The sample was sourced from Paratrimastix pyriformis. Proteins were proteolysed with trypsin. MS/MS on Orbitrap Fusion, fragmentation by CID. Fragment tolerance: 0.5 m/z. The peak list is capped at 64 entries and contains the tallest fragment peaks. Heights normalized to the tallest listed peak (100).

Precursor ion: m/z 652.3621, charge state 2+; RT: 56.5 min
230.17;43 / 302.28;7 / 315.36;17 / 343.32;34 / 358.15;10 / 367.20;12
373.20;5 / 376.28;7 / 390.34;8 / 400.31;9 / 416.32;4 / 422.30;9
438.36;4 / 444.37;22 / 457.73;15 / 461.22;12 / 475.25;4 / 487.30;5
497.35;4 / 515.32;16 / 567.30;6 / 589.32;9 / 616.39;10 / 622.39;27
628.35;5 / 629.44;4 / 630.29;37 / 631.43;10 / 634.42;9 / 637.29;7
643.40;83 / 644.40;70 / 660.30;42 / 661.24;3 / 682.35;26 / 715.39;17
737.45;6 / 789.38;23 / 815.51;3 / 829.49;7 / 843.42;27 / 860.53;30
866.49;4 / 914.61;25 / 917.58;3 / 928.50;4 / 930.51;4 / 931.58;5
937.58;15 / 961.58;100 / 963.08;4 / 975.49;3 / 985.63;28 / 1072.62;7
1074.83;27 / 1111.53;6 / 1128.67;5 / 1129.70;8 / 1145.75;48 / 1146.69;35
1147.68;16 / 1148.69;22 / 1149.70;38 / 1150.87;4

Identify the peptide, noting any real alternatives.
(tmt)-LTAEAQAASGR, probability 99%

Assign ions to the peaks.
302.28 → y3-NH3
315.36 → a1
343.32 → b1
373.20 → y4-NH3
390.34 → y4
416.32 → a2
444.37 → b2
461.22 → y5
487.30 → a3
497.35 → b3-H2O
515.32 → b3
589.32 → y6
616.39 → a4
643.40 → precursor-H2O++
660.30 → y7
661.24 → y7 isotope
715.39 → b5
789.38 → y8
815.51 → a6
843.42 → b6
860.53 → y9
914.61 → b7
961.58 → y10
985.63 → b8
1072.62 → b9
1111.53 → b10-H2O
1129.70 → b10

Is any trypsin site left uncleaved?
No site was missed.

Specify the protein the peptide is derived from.
Phosphoenolpyruvate synthase (PAPYR_1266, A0ABQ8UWG6), residues 748 to 758.